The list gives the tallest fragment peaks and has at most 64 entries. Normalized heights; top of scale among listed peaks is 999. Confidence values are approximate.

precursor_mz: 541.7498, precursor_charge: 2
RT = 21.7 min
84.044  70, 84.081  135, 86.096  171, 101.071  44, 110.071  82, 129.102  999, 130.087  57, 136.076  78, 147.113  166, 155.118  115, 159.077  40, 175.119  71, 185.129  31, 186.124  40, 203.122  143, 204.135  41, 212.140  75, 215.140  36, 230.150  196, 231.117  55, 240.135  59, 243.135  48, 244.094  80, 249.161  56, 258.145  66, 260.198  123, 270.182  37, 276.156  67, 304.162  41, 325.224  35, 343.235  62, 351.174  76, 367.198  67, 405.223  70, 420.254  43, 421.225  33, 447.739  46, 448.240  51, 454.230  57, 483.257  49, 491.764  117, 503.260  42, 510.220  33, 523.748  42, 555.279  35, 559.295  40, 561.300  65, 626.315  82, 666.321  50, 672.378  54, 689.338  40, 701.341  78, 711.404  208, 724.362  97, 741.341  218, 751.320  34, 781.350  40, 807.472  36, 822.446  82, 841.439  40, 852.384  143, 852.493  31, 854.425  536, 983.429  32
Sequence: VMADYGNGQK (0.99)
Chemical formula: C45H71N13O16S | Share of listed intensity explained: 36% | Bond coverage: 7 of 9 | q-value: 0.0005
Ion assignments: {"Imm-Q-NH3": 84.044, "Imm-K-NH3": 84.081, "Imm-Q": 101.071, "y1-H2O": 129.102, "y1-NH3": 130.087, "Imm-Y": 136.076, "y1": 147.113, "a2": 203.122, "b2": 231.117, "y2-NH3": 258.145, "y5": 503.260, "y6": 666.321, "b7": 751.320, "y7": 781.350, "y8": 852.384, "y9": 983.429}
Another precursor seems to contribute: TKLDATSYGK (2+, m/z 542.29): y2 204.135, b2 230.150, b3 343.235, y3 367.198, y4 454.230, y5 555.279, y6 626.315, y7 741.341, y8 854.425

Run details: Sample from Prevotella intermedia ATCC 25611 = DSM 20706. Experimental condition: strain: ATCC 25611. enzyme=trypsin. Measured on Orbitrap Fusion Lumos.